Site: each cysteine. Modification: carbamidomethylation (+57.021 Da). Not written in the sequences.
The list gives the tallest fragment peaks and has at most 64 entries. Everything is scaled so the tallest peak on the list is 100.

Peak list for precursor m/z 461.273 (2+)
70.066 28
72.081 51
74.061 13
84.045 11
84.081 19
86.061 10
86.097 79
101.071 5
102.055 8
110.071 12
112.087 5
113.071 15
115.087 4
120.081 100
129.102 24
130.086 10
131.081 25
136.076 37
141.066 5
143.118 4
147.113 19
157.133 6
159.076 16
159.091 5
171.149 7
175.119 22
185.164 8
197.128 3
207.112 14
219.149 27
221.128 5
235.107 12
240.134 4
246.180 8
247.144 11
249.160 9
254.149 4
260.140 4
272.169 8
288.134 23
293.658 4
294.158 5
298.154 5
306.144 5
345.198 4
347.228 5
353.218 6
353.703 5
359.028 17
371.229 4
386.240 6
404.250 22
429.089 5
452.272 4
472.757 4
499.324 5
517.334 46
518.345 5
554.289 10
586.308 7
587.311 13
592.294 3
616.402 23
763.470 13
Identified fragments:
147.11 y1 +K
246.18 y2 +V
347.23 y3 +T
404.25 y4 +G
517.33 y5 +I
616.40 y6 +V
763.47 y7 +F
159.08 b2 +GT
306.14 b3 +F
129.10 y1-H2O
130.09 y1-NH3
386.24 y4-H2O
499.32 y5-H2O
141.07 b2-H2O
288.13 b3-H2O
131.08 a2
452.27 prec-H2O^2
219.15 internal-FV-CO
247.14 internal-FV
371.23 internal-VIGT
72.08 imm V
74.06 imm T
84.08 imm K-NH3
86.10 imm L/I
120.08 imm F
Sequences that fit:
1. GTFVIGTVK [near certain]
Mods: none
Elemental formula: C43H72N10O12
Matched intensity: 62%
Cleavages seen: 7 of 8
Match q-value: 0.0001
Stretches of unproven order: G1-T2

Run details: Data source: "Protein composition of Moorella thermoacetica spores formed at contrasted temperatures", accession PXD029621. This sample is of Moorella thermoacetica ATCC 39073 origin. The study asks how sporulation temperature affects the structure and protein composition of Moorella thermoacetica spores. Spores were produced at the optimal (55 °C) or low-limit (45 °C) temperature, and total spore protein extracts were compared by label-free shotgun proteomics on three biological replicates per temperature. The protein sample was treated with trypsin for digestion. Setup: Exactive Plus, HCD.